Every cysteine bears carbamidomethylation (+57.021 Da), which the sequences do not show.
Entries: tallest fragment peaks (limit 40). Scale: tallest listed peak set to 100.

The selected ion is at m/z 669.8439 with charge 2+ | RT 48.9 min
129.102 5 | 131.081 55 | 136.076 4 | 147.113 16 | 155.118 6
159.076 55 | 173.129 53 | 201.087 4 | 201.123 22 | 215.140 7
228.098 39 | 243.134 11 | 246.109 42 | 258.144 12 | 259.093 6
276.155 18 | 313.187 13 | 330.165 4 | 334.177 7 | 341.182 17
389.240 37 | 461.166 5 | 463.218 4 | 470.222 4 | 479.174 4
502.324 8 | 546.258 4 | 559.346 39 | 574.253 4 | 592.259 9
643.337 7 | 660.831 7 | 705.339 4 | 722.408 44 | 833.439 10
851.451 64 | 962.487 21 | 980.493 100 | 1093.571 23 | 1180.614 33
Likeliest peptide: SASLEEYGILEK
Estimated confidence: 99%
Precursor mass error: +1.3 ppm
Explained intensity: 92%
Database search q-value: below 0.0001
Source protein: COP9 signalosome complex subunit 4 (SMACR_00307, A0A8S9A4J9)
Stretches of unproven order: S1-A2
Peak identities:
- y1-H2O, 129.102
- a2, 131.081
- immonium Y, 136.076
- y1, 147.113
- b2, 159.076
- internal SL-CO, 173.129
- internal SL, 201.123
- internal LE-CO, 215.140
- b3-H2O, 228.098
- internal LE, 243.134
- b3, 246.109
- y2-H2O, 258.144
- internal EE, 259.093
- y2, 276.155
- internal SLE, 330.165
- internal YGI, 334.177
- b4-H2O, 341.182
- y3, 389.240
- internal EYGI, 463.218
- b5-H2O, 470.222
- internal EEYG, 479.174
- y4, 502.324
- y5, 559.346
- y6, 722.408
- y7-H2O, 833.439
- y7, 851.451
- y8-H2O, 962.487
- y8, 980.493
- y9, 1093.571
- y10, 1180.614

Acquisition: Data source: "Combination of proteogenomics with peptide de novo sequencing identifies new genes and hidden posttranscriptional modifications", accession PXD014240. Species: Sordaria macrospora. Sample conditions: strain: R19027 (wild type); genotype: wild type; genome: PRJNA391581; material: mycelium; time: 7 days; medium: BMM liquid medium; method: trypsin digestion, pH 8. Protein cleavage by trypsin.